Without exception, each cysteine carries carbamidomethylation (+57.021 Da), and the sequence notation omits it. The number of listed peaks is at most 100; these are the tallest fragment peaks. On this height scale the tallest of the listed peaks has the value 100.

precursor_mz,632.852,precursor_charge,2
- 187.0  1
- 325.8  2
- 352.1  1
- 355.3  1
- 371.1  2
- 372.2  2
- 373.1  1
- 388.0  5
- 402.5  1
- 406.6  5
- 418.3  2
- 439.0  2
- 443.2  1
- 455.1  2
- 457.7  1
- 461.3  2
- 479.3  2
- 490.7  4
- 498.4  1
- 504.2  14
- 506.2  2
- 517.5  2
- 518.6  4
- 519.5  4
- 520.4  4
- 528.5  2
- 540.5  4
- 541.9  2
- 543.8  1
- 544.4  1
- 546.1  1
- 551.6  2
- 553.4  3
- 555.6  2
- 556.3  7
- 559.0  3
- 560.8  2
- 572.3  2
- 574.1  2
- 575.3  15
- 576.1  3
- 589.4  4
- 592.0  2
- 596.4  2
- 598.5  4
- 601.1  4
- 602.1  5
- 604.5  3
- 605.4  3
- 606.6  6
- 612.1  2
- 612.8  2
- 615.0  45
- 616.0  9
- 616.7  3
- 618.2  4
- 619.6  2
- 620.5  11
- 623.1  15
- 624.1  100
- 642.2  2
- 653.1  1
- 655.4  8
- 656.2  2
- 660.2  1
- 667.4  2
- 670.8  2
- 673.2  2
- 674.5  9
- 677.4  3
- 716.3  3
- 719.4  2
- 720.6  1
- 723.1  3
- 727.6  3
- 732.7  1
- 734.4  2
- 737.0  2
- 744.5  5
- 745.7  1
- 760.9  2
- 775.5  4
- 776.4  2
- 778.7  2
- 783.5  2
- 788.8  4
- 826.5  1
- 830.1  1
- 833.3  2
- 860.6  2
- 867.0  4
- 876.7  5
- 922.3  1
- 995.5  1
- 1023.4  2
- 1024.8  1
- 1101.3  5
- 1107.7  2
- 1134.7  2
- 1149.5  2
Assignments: y4 504.2; y5 575.3; y6 674.5; y7 775.5; y8 876.7; b3-NH3 372.2; b7-NH3 744.5; parent-H2O(2+) 624.1; b7-NH3 M+1 745.7; y7 M+1 776.4
Putative peptide: QLM[Oxidation]TTVAPLFK
Probability: 95%
Calculated mass: 1263.6897 Da | Intensity explained: 35% | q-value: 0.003 | Order not shown by the fragments: Q1-M3, P8-K11

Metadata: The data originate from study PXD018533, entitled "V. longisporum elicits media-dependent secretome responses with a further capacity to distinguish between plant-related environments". In terms of species, the sample is from Verticillium longisporum. Cleaved with trypsin. MS2 spectra: CID, acquired on LTQ Orbitrap Velos. The fragment scans are low resolution (about ±0.5 m/z).